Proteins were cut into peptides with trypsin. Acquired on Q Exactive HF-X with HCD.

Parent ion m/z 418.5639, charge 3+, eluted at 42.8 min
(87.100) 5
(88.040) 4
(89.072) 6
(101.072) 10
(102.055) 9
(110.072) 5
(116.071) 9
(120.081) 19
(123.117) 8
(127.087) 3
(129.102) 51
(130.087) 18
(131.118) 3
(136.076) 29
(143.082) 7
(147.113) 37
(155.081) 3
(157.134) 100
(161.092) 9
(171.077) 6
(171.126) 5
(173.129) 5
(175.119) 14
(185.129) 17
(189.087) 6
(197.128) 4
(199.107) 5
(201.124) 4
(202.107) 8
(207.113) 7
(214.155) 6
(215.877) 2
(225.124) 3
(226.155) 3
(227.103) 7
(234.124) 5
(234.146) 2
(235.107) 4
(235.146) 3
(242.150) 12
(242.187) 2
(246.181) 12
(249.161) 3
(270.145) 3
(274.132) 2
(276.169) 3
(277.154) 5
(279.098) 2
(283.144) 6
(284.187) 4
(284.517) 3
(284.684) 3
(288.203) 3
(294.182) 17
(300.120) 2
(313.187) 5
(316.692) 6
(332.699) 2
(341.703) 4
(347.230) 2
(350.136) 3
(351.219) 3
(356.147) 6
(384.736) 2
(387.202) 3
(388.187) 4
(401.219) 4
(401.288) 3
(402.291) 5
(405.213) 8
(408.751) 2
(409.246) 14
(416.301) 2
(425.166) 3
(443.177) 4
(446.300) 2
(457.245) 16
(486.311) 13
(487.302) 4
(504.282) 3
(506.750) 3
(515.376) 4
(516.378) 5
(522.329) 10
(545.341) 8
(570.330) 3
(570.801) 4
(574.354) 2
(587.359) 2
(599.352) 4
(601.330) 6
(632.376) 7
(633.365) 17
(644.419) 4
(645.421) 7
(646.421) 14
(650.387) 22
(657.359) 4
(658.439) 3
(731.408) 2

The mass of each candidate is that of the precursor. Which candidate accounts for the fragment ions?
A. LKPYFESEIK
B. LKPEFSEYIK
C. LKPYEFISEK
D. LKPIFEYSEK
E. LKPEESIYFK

Best fit: E
b and y ions matched to peaks: 4 for A, 4 for B, 4 for C, 4 for D and 8 for E.

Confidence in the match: very high
Peak labels: 102.055 = immonium E | 120.081 = immonium F | 129.102 = y(1)-H2O | 130.087 = y(1)-NH3 | 136.076 = immonium Y | 147.113 = y(1) | 242.187 = b(2) | 276.169 = y(2)-H2O | 277.154 = y(2)-NH3 | 294.182 = y(2) | 457.245 = y(3) | 506.750 = y(8)²⁺ | 570.330 = y(4) | 570.801 = y(9)²⁺ | 657.359 = y(5)